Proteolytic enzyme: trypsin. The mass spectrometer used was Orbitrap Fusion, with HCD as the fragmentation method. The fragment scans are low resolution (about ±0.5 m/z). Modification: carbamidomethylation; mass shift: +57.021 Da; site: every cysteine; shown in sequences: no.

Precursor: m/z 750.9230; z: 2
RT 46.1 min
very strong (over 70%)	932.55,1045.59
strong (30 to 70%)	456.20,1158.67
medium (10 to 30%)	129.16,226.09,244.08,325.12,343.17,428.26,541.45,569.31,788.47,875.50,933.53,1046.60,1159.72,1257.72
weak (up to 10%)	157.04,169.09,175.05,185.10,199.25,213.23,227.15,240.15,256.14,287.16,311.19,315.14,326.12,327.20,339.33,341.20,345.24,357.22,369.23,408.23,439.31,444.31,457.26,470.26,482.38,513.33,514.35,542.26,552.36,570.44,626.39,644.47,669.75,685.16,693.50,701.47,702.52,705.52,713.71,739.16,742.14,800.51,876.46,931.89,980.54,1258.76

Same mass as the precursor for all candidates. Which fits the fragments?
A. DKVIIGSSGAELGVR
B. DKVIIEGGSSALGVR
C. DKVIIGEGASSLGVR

DKVIIGSSGAELGVR, candidate A.

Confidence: 0.99
Annotation:
175.05: y1
444.31: y4
644.47: y6
701.47: y7
788.47: y8
875.50: y9
932.55: y10
1045.59: y11
1158.67: y12
1257.72: y13
693.50: y14^2
244.08: b2
343.17: b3
456.20: b4
569.31: b5
800.51: b8
157.04: y1-18
256.14: y2-18
226.09: b2-18
325.12: b3-18
439.31: b4-17
552.36: b5-17
315.14: a3
428.26: a4
541.45: a5
742.14: precursor-18^2
457.26: b4+i
570.44: b5+i
702.52: y7+i
876.46: y9+i
933.53: y10+i
1046.60: y11+i
1159.72: y12+i
1258.76: y13+i